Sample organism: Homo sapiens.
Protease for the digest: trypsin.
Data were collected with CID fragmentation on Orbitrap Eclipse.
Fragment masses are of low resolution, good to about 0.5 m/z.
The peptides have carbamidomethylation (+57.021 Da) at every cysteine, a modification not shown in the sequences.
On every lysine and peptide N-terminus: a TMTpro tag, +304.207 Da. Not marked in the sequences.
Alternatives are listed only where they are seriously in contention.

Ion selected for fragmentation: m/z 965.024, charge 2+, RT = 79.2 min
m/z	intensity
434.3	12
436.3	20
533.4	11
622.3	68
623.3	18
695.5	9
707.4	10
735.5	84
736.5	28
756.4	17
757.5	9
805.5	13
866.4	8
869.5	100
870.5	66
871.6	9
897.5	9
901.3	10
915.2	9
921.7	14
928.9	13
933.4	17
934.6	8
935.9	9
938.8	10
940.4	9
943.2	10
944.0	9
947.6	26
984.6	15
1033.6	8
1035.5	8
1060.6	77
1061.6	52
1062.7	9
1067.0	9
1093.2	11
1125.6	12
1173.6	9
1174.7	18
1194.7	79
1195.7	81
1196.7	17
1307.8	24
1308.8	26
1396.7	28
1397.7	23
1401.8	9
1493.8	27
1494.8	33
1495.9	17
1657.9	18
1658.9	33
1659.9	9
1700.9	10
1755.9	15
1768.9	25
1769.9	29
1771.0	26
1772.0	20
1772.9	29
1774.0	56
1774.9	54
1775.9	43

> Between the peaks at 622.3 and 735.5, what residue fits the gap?
Gap 113.2: leucine or isoleucine (L/I), residue mass 113.1.

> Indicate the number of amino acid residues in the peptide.
14 amino acid residues.

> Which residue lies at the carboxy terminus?
The residue is arginine (R).

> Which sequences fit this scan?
{"MGELPLDINIQEPR": 0.99}

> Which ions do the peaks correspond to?
b1	436.3
b3	622.3
b3 M+1	623.3
a4	707.4
b4	735.5
b4 M+1	736.5
y6	756.4
y6 M+1	757.5
y7	869.5
y7 M+1	870.5
y8	984.6
b7	1060.6
b7 M+1	1061.6
b8	1173.6
y10	1194.7
y11	1307.8
y13	1493.8
b12	1657.9

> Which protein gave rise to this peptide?
Sideroflexin-3 (SFXN3, Q9BWM7), residues 1 to 14.

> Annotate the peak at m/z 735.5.
m/z 735.5: b4, the first 4 residues (MGEL), charge 1+.

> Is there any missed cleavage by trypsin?
It has none.

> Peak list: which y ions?
y6, y7, y8, y10, y11 and y13.